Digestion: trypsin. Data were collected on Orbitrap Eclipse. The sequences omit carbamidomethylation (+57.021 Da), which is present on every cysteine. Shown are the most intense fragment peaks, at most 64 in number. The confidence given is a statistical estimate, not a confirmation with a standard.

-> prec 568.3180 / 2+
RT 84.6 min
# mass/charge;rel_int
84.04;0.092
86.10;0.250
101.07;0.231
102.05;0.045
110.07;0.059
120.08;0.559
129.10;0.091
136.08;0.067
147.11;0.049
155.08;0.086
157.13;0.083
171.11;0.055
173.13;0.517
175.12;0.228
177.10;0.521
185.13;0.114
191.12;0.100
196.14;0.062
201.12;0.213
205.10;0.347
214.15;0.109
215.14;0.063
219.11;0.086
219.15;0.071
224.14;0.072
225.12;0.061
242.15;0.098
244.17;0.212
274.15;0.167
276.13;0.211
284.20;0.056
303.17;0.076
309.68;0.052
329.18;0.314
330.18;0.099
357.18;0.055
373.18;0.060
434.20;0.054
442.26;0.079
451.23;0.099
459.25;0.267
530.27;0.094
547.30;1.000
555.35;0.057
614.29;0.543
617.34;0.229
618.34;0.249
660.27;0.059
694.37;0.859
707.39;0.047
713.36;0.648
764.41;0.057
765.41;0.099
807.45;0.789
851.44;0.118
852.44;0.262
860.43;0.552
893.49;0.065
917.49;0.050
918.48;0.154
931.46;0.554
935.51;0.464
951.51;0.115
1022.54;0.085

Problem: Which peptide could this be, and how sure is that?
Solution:
- SLQLFPFQR	99%

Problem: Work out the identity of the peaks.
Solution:
  84.04 immonium Q-NH3
  86.10 immonium L/I
  101.07 immonium Q
  120.08 immonium F
  173.13 a2+
  175.12 y1+
  201.12 b2+
  214.15 internal-LQ-CO
  242.15 internal-LQ
  274.15 y4++
  276.13 internal-FQ
  303.17 y2+
  329.18 b3+
  373.18 internal-PFQ
  442.26 b4+
  530.27 y4-NH3+
  547.30 y4+
  694.37 y5+
  807.45 y6+
  918.48 y7-NH3+
  935.51 y7+
Likely co-fragmented peptide: LAVSFPPFTR [z=2] - b2+ 185.13, b3+ 284.20, y5+ 617.34, y6+ 764.41, y7+ 851.44